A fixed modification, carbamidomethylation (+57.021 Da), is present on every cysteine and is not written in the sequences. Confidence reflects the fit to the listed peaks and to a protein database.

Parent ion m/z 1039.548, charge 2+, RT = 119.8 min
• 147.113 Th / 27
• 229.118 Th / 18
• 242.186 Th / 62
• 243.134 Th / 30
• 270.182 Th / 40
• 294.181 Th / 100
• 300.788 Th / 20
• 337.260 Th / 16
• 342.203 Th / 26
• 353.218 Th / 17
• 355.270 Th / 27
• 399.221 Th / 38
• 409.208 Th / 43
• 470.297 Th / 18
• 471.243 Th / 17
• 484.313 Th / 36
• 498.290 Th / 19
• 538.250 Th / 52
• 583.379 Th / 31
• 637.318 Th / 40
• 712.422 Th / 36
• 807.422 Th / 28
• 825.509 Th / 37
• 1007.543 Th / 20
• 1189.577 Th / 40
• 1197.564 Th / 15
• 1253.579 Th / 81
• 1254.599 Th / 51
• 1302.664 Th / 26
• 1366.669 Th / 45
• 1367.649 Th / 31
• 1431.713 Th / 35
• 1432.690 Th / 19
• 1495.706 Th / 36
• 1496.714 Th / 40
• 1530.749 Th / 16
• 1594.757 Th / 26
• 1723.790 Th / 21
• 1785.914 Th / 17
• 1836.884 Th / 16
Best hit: LKLEVELGNM(ox)QGLVEDFK, probability 99%
Formula: C92H152N22O30S | Calculated monoisotopic mass: 2077.0765 Da | Intensity explained: 81% | Cleavages seen: 12 of 17 | Protein match: Keratin, type II cytoskeletal 8 (Krt8, Q10758) | Protein positions: 159-176 | Observed mass: 2077.081 Da | Order not fixed by the main ion series: L1-K2, G8-Q11, G12-L13
Interpreted peaks: 147.113 [y1], 229.118 [int(EV)], 242.186 [b2], 243.134 [int(LE)], 270.182 [int(GLV)], 294.181 [y2], 337.260 [b3-H2O], 342.203 [int(LEV)], 355.270 [b3], 399.221 [int(VELG)], 409.208 [y3], 470.297 [int(KLEV)], 471.243 [int(LEVE)], 484.313 [b4], 538.250 [y4], 583.379 [b5], 637.318 [y5], 712.422 [b6], 807.422 [y7], 825.509 [b7], 1007.543 [precursor-CH4SO^2], 1189.577 [y11-CH4SO], 1253.579 [y11], 1302.664 [y12-CH4SO], 1366.669 [y12], 1431.713 [y13-CH4SO], 1495.706 [y13], 1496.714 [y13 M+1], 1836.884 [y16]

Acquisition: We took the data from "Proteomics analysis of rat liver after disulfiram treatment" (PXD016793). Derived from Rattus norvegicus. Conditions of this sample: strain: Sprague-Dawley; material: liver; treatment: disulfiram; dose: 100 mg/kg body weight; medium: standard diet; time: 12 weeks. Digestion of the proteins employed trypsin. The spectra come from Q Exactive, and fragmentation was by HCD.